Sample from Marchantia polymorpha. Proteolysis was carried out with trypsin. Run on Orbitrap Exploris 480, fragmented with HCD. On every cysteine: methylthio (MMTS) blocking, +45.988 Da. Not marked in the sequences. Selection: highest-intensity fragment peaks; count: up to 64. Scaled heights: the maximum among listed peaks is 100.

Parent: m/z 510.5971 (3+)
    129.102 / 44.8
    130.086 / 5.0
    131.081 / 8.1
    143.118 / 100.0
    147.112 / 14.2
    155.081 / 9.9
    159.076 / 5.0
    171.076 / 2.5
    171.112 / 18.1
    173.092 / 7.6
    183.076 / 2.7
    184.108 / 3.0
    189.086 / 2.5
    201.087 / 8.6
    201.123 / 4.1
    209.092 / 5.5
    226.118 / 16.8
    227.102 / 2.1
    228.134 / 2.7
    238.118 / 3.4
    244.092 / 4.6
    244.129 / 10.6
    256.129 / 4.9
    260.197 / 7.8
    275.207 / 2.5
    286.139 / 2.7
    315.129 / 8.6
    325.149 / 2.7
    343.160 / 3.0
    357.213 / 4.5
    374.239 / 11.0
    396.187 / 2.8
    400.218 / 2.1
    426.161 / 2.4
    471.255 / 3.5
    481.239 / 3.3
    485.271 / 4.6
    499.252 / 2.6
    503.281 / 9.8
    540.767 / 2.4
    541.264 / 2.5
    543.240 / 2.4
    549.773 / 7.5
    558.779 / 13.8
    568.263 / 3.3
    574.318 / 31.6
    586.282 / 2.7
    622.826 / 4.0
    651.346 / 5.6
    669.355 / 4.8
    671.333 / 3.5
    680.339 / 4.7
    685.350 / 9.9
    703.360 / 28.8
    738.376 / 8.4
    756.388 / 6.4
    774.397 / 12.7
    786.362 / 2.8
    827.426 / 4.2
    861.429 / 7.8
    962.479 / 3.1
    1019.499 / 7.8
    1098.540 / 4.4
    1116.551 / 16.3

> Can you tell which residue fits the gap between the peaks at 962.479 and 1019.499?
Subtraction gives 57.020, which matches the residue mass of glycine (G) (57.021).

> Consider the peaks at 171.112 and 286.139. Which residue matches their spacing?
The step is 115.027; aspartate (D) has residue mass 115.027 and matches it.

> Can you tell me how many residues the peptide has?
Peptide length = 15 residues.

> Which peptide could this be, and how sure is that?
#1 GLDKPGTSAEAENLK: 99%

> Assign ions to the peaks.
129.102 (y(1)-H2O+), 130.086 (y(1)-NH3+), 131.081 (int. GT-CO), 143.118 (a(2)+), 147.112 (y(1)+), 155.081 (int. PG), 159.076 (int. GT), 171.076 (int. TS-H2O), 171.112 (b(2)+), 173.092 (int. AE-CO), 183.076 (int. AE-H2O), 189.086 (int. TS), 201.087 (int. AE), 228.134 (int. NL), 238.118 (int. PGT-H2O), 244.092 (int. EN), 244.129 (int. DK), 256.129 (int. PGT), 260.197 (y(2)+), 286.139 (b(3)+), 315.129 (int. AEN), 343.160 (int. PGTS), 357.213 (y(3)-NH3+), 374.239 (y(3)+), 485.271 (y(4)-H2O+), 503.281 (y(4)+), 543.240 (int. PGTSAE), 549.773 (y(11)-H2O++), 558.779 (y(11)++), 574.318 (y(5)+), 622.826 (y(12)++), 651.346 (b(7)-H2O+), 669.355 (b(7)+), 671.333 (y(13)-H2O++), 680.339 (y(13)++), 685.350 (y(6)-H2O+), 703.360 (y(6)+), 738.376 (b(8)-H2O+), 756.388 (b(8)+), 774.397 (y(7)+), 827.426 (b(9)+), 861.429 (y(8)+), 962.479 (y(9)+), 1019.499 (y(10)+), 1098.540 (y(11)-H2O+), 1116.551 (y(11)+)

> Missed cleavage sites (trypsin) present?
None were missed.

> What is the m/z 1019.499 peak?
Ion: y(10)+. m/z: 1019.499. Corresponds to the last 10 residues (GTSAEAENLK), charge 1+.

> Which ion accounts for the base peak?
m/z 143.118 represents a(2)+, namely the first 2 residues (GL), charge 1+, minus CO.